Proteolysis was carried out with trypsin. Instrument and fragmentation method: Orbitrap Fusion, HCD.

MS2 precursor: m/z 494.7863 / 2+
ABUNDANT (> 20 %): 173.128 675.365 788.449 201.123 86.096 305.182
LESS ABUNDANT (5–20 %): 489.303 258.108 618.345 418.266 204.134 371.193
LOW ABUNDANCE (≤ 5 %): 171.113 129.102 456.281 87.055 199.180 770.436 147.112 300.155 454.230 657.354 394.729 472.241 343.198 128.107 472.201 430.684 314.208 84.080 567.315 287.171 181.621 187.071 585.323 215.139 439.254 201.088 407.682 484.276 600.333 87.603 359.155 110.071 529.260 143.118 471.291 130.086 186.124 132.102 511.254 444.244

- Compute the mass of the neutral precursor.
  In daltons, 987.558, from (m/z − 1.00728) × 2.

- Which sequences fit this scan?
  1) SLLGEALTGK [0.99]

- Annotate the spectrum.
  m/z 84.08: imm(K-NH3)
m/z 86.10: imm(L/I)
m/z 129.10: y1-H2O
m/z 130.09: y1-NH3
m/z 143.12: internal LG-CO
m/z 147.11: y1
m/z 171.11: internal LG
m/z 173.13: a2
m/z 186.12: y2-H2O
m/z 187.07: internal GE
m/z 201.09: internal EA
m/z 201.12: b2
m/z 204.13: y2
m/z 215.14: internal LT
m/z 258.11: internal GEA
m/z 287.17: y3-H2O
m/z 300.16: internal LGE
m/z 305.18: y3
m/z 314.21: b3
m/z 343.20: internal ALTG
m/z 371.19: internal LGEA
m/z 394.73: y8++
m/z 418.27: y4
m/z 471.29: y5-H2O
m/z 489.30: y5
m/z 600.33: y6-H2O
m/z 618.35: y6
m/z 657.35: y7-H2O
m/z 675.37: y7
m/z 770.44: y8-H2O
m/z 788.45: y8

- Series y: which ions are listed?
  y1, y2, y3, y4, y5, y6, y7 and y8.

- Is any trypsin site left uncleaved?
  No missed cleavages.